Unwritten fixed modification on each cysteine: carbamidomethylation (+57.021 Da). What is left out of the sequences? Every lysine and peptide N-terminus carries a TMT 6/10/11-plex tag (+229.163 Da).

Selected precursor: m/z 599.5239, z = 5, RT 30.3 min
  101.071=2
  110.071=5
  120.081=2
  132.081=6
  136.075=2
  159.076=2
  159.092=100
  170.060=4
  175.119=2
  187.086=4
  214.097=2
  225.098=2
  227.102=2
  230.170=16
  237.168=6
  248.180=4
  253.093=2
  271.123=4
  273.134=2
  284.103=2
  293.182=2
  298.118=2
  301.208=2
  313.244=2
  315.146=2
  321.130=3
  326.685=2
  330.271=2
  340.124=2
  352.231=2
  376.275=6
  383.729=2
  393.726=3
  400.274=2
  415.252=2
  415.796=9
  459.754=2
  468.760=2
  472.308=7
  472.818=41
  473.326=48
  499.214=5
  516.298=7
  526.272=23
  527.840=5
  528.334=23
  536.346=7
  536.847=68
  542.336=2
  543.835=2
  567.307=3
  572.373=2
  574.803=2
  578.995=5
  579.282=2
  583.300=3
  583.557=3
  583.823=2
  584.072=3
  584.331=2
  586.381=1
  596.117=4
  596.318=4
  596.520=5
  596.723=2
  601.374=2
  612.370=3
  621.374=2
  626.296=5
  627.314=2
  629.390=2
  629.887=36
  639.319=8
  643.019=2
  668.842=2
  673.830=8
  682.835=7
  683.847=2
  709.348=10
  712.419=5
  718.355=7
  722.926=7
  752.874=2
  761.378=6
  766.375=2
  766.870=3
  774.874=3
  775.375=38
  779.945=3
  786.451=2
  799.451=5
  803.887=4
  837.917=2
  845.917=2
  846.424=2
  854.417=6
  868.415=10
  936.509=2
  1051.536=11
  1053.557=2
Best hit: ANTPVSHDPESANWWQNKPK
Confidence in the match: 99%
Mods: only the fixed ones; Elemental formula: C126[13C]12H208N33[15N]3O38; Calculated mass: 2992.5764 Da; Matched intensity: 79%; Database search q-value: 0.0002; Species: Oceanidesulfovibrio marinus
Labelled peaks:
101.071 imm. Q
110.071 imm. H
159.076 int(SA)
159.092 imm. W
225.098 int(SH)
227.102 int(PE)
230.170 whole tag
237.168 y2^2
253.093 int(HD)
301.208 b1
315.146 int(WQ)
340.124 int(SHD)
376.275 y1
415.252 b2
415.796 y3^2
459.754 b7-18^2
468.760 b7^2
472.308 int(NK)
472.818 y4^2
473.326 y2
499.214 int(PESAN)
516.298 b3
526.272 b8^2
528.334 y5-17^2
536.847 y5^2
574.803 b9^2
596.117 precursor-17^5
596.318 b4-17
621.374 y6-17^2
629.887 y6^2
639.319 b10^2
673.830 b11-18^2
682.835 b11^2
709.348 b12-18^2
712.419 b5
718.355 b12^2
722.926 y7^2
766.375 b13-18^2
766.870 b13-18^2 isotope
775.375 b13^2
779.945 y8^2
786.451 int(WQNK)
799.451 b6
868.415 b14^2
936.509 b7
1051.536 b8

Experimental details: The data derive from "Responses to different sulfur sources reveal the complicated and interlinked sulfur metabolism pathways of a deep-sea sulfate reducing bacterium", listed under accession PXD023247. Derived from Oceanidesulfovibrio marinus. Sample conditions: run type: fraction series; strain: CS1; material: cells. Proteolysis: trypsin. Precursors were fragmented using HCD; instrument: Q Exactive Plus.